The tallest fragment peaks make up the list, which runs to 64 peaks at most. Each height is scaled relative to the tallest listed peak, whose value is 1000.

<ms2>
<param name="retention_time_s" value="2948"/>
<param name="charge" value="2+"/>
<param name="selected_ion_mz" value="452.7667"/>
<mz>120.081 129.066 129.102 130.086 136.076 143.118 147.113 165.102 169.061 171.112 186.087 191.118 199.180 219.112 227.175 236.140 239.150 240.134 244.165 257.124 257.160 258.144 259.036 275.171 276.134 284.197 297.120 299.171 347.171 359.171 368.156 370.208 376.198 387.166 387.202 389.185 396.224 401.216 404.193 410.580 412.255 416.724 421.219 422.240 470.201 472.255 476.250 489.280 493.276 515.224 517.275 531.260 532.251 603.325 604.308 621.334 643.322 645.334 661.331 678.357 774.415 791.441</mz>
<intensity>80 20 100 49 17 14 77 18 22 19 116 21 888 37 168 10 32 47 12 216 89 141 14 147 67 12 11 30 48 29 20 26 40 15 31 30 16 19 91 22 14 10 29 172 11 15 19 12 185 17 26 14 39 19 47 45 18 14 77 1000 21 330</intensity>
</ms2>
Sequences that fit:
1) LLGQAFQK (prob. 99%)
Modifications: none; Theoretical neutral mass: 903.5178 Da; Mass error: +1.2 ppm; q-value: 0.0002; Protein match: E3 SUMO-protein ligase RanBP2-like (LOC113492734, A0A7E5VD10); Position in protein: 64-71
Fragment ions:
imm(F) 120.08
y1-H2O 129.10
y1-NH3 130.09
int(LG-CO) 143.12
y1 147.11
int(LG) 171.11
int(GQ) 186.09
int(AF-CO) 191.12
a2 199.18
int(AF) 219.11
b2 227.18
int(GQA) 257.12
y2-H2O 257.16
y2-NH3 258.14
y2 275.17
int(FQ) 276.13
b3 284.20
int(LGQ) 299.17
int(QAF) 347.17
int(LGQA) 370.21
y7^2+ 396.22
int(GQAF) 404.19
b4 412.26
y3 422.24
y4-NH3 476.25
y4 493.28
y5-NH3 604.31
y5 621.33
y6-NH3 661.33
y6 678.36
y7-NH3 774.42
y7 791.44

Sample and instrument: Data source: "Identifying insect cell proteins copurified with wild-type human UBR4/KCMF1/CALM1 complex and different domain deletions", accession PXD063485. This sample is of Trichoplusia ni origin. Sample details: strain: High Five cells; material: purified recombinant human UBR4/KCMF1/CALM1 complex with copurified insect proteins; extract: HisTrap affinity and size-exclusion purification. The digest was prepared with trypsin. Precursors were fragmented using HCD; instrument: Orbitrap Exploris 480.